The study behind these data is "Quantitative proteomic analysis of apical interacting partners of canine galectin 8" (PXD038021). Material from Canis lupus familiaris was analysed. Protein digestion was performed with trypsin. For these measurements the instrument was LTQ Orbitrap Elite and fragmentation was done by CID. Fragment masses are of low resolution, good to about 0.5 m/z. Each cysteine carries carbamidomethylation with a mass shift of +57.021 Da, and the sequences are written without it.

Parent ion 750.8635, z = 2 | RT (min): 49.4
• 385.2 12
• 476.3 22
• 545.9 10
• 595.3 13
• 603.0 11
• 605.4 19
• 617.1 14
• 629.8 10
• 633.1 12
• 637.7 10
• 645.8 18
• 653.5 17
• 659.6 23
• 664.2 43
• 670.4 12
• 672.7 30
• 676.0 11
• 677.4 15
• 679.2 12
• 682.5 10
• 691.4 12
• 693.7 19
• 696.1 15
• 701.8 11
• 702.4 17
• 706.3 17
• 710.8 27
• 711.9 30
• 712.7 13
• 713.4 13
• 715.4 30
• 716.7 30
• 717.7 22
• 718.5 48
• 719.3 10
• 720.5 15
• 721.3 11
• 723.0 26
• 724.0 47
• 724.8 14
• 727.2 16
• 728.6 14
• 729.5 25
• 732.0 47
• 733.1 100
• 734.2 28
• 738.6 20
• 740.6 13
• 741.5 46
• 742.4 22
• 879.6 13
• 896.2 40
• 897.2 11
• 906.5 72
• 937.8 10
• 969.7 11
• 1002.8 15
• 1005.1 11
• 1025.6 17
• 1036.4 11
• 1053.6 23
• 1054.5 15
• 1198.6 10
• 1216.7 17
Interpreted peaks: [(476.3, "y4"), (605.4, "y5 +E"), (718.5, "y6 +L"), (906.5, "y8 +ST"), (1053.6, "y9 +F"), (1216.7, "y10 +Y"), (595.3, "b5"), (682.5, "b6 +S"), (1025.6, "b9 +TLE"), (1198.6, "y10-H2O"), (741.5, "parent-H2O++"), (719.3, "y6 13C"), (1054.5, "y9 13C")]
Plausible peptides:
- GVQYFSTLEEAEK, probability 0.99
Formula: C67H101N15O24
Calculated mass: 1499.7144 Da
Mass error: -1.3 ppm
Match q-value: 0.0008